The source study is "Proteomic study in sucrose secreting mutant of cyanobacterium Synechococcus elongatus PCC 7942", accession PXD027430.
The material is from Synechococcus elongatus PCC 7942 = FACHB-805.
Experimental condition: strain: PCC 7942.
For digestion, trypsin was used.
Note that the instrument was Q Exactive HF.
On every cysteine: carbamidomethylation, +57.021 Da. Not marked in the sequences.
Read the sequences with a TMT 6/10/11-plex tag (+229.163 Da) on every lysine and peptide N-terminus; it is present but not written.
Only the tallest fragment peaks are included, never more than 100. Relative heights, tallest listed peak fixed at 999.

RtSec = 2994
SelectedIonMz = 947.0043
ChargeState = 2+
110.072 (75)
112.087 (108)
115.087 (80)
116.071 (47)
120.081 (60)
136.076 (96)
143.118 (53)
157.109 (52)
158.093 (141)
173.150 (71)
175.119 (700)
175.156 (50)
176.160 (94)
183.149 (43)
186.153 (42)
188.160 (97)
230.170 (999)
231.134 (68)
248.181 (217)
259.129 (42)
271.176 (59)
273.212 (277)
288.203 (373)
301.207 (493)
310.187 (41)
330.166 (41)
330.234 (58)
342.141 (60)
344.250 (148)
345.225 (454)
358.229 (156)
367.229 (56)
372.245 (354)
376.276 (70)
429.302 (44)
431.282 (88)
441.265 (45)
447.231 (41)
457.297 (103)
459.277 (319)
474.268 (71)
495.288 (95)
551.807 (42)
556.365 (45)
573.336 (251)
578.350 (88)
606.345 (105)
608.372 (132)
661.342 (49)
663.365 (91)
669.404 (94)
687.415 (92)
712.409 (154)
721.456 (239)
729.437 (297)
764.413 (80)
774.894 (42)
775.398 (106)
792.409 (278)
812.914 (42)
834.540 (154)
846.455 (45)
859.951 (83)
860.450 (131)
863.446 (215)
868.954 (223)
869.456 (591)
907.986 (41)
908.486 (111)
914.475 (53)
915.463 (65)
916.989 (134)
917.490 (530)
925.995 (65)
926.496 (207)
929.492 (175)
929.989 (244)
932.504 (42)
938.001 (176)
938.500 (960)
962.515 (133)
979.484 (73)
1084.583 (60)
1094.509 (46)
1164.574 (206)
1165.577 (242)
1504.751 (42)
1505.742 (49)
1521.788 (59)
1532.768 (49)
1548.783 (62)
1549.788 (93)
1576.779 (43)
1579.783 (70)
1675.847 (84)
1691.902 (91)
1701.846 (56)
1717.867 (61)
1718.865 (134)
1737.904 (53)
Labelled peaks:
* 175.119 = y1+
* 288.203 = y2+
* 345.225 = y3+
* 474.268 = y4+
* 573.336 = y5+
* 729.437 = y6+
* 301.207 = b1+
* 372.245 = b2+
* 459.277 = b3+
* 606.345 = b4+
* 663.365 = b5+
* 792.409 = b6+
* 863.446 = b7+
* 962.515 = b8+
* 1164.574 = b10+
* 1548.783 = b13+
* 774.894 = b13++
* 859.951 = b15++
* 157.109 = y1-H2O+
* 158.093 = y1-NH3+
* 271.176 = y2-NH3+
* 712.409 = y6-NH3+
* 914.475 = y8-NH3+
* 1084.583 = y10-NH3+
* 1504.751 = y14-NH3+
* 441.265 = b3-H2O+
* 273.212 = a1+
* 344.250 = a2+
* 431.282 = a3+
* 578.350 = a4+
* 764.413 = a6+
* 938.001 = prec-H2O++
* 938.500 = prec-NH3++
* 112.087 = immonium R-NH3
* 120.081 = immonium F
* 230.170 = tag ion
* 860.450 = b15++ M+1
* 1165.577 = b10+ M+1
* 1505.742 = y14-NH3+ M+1
* 1549.788 = b13+ M+1
Candidate: AASFGEAVSDRVEGLR
ID confidence: 99%
Other possibilities: none
Modified residues: only the fixed ones
Precursor error: -0.8 ppm
Precursor neutral mass: 1891.994 Da
Residues whose order the peaks leave open: S9-D10